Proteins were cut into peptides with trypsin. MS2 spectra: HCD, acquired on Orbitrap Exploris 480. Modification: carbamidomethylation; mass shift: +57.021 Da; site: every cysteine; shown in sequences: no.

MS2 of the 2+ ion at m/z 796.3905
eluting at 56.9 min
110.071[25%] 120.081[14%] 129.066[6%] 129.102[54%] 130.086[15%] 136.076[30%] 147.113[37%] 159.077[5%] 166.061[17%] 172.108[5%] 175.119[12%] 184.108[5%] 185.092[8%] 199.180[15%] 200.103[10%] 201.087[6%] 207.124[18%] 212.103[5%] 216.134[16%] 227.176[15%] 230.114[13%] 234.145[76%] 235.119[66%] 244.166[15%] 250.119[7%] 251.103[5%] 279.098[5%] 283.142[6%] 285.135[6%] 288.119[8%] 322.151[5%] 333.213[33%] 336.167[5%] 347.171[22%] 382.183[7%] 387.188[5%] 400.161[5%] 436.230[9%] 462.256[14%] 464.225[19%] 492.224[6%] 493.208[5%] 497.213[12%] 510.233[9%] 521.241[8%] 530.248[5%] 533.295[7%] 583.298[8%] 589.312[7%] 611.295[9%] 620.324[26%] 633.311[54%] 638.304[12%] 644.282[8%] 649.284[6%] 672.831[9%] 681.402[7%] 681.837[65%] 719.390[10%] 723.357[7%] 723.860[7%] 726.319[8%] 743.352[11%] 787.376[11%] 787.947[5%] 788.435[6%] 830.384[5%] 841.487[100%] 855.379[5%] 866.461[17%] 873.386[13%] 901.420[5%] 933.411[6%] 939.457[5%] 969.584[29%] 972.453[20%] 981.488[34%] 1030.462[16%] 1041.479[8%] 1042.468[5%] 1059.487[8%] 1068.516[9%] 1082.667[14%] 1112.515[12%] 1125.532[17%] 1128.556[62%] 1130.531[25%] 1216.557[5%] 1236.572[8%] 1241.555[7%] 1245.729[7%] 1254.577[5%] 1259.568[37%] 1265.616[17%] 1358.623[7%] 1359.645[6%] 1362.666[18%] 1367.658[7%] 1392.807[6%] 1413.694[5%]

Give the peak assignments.
y1 = 147.11; y2 = 234.15; y3 = 333.21; y4 = 462.26; y5 = 533.30; y6 = 620.32; y7 = 719.39; y8 = 866.46; y9 = 981.49; y10 = 1128.56; y11 = 1265.62; y11++ = 633.31; y12 = 1362.67; y12++ = 681.84; b2 = 129.07; b3 = 230.11; b5 = 464.23; b6 = 611.30; b7 = 726.32; b8 = 873.39; b9 = 972.45; b10 = 1059.49; b10++ = 530.25; b11 = 1130.53; b12 = 1259.57; y1-H2O = 129.10; y1-NH3 = 130.09; y2-H2O = 216.13; y12-H2O++ = 672.83; y13-H2O++ = 723.36; b3-H2O = 212.10; b8-H2O = 855.38; b10-H2O = 1041.48; b10-H2O++ = 521.24; b11-H2O = 1112.52; b12-H2O = 1241.56; a5 = 436.23; a6 = 583.30; internal-SA = 159.08; internal-AE = 201.09; internal-PH-CO = 207.12; internal-PH = 235.12; internal-HF = 285.14; internal-SAE = 288.12; internal-TPH = 336.17; internal-VSAE = 387.19; internal-HFD = 400.16; internal-PHFD = 497.21; internal-PHFDF = 644.28; internal-PHFDFV = 743.35; immonium H = 110.07; immonium F = 120.08; y13-H2O++ 13C = 723.86

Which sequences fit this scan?
GATPHFDFVSAEVSK 0.99